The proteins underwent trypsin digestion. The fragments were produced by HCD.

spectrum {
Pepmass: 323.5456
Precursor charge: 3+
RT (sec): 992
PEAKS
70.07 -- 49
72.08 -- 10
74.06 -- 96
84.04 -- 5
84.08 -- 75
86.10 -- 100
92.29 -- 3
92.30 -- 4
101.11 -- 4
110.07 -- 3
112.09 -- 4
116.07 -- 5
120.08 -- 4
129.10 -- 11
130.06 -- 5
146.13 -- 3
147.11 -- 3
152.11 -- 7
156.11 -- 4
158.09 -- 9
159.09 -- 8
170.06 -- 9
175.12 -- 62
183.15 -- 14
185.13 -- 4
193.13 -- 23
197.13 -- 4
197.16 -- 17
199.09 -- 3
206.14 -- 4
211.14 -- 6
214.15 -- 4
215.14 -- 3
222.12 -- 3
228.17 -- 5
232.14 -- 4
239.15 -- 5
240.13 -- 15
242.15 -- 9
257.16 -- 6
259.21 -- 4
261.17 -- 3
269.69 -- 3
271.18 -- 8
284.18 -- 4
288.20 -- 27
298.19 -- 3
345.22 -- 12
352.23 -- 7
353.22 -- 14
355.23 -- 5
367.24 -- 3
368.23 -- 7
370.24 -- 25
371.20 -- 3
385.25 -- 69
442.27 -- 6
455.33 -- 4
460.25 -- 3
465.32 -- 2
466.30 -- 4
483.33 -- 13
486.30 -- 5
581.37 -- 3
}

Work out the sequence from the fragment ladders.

At charge 3+, a precursor m/z of 323.5456 gives a neutral mass of 967.615 Da.

y fragments, read from the C-terminus, starting with one water and one proton (19.018):
y1 175.12: +156.10 = R
y2 288.20: +113.08 = L/I
y3 385.25: +97.05 = P
y4 486.30: +101.05 = T
Remaining mass between the last y ion and MH+: 482.32 = a gap, not read here

Reading the b ions from the N-terminus, with a proton (1.007) as the start:
b2 257.16: +256.15 = a gap consistent with K + Q
b3 370.24: +113.08 = L/I
b4 483.33: +113.09 = L/I

The steps fix <gap 256.15>LLTPLR, where a mass stands for residues that they leave open. Read L as L or I.

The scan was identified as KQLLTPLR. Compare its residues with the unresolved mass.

256.15 = KQ (calculated 256.154)
The whole peptide comes to 967.618 Da, against 967.615 measured.

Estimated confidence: 0.99
Assigned peaks:
immonium P: 70.07
immonium T: 74.06
immonium Q-17: 84.04
immonium K-17: 84.08
immonium L/I: 86.10
a1: 101.11
immonium R-17: 112.09
b2-18(2+): 120.08
y1-17: 158.09
y1: 175.12
int(PL-28): 183.15
y3(2+): 193.13
int(LT-18): 197.13
int(PL): 211.14
int(QL-28): 214.15
int(LT): 215.14
b2-18: 239.15
b2-17: 240.13
int(QL): 242.15
b2: 257.16
y2-17: 271.18
b5-17(2+): 284.18
y2: 288.20
b3-18: 352.23
b3-17: 353.22
int(QLL): 355.23
y3-18: 367.24
y3-17: 368.23
b3: 370.24
y3: 385.25
a4: 455.33
b4-18: 465.32
b4-17: 466.30
b4: 483.33
y4: 486.30
y5-18: 581.37